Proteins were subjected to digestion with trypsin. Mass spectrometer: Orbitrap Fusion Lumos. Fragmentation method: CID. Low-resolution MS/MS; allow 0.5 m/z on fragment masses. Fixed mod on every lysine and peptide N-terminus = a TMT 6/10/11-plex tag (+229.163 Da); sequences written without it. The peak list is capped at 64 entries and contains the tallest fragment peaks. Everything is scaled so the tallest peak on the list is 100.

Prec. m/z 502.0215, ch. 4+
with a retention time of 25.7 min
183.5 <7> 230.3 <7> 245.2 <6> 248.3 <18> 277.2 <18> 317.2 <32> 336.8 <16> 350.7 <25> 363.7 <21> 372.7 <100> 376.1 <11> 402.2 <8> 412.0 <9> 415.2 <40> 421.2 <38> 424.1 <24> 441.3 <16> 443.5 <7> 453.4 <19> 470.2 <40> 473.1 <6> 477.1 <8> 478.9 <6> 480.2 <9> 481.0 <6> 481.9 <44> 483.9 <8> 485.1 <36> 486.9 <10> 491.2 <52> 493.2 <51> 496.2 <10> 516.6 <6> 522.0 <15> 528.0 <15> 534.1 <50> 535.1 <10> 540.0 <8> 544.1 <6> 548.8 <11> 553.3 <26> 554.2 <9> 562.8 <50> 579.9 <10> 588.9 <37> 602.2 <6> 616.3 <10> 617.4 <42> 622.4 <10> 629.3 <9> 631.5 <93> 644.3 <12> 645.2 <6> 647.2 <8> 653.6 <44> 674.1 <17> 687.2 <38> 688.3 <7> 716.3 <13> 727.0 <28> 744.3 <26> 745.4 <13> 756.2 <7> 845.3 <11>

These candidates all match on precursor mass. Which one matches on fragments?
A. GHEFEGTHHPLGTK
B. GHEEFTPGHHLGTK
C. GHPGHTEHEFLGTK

A fits best.

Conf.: 0.99
Identified fragments: [(277.2, "b3++"), (350.7, "b4++"), (372.7, "y5++"), (376.1, "y1"), (415.2, "b5++"), (421.2, "b9+++"), (424.1, "b2"), (441.3, "y6++"), (477.1, "y2"), (485.1, "y11+++ or b7-H2O++"), (491.2, "b11+++"), (528.0, "y12+++"), (534.1, "y3"), (553.3, "b3"), (554.2, "b3 isotope"), (562.8, "b8++"), (588.9, "y9++"), (622.4, "b9-H2O++"), (629.3, "y4-H2O"), (631.5, "b9++"), (647.2, "y4"), (653.6, "y10++"), (727.0, "y11++"), (744.3, "y5"), (745.4, "y5 isotope")]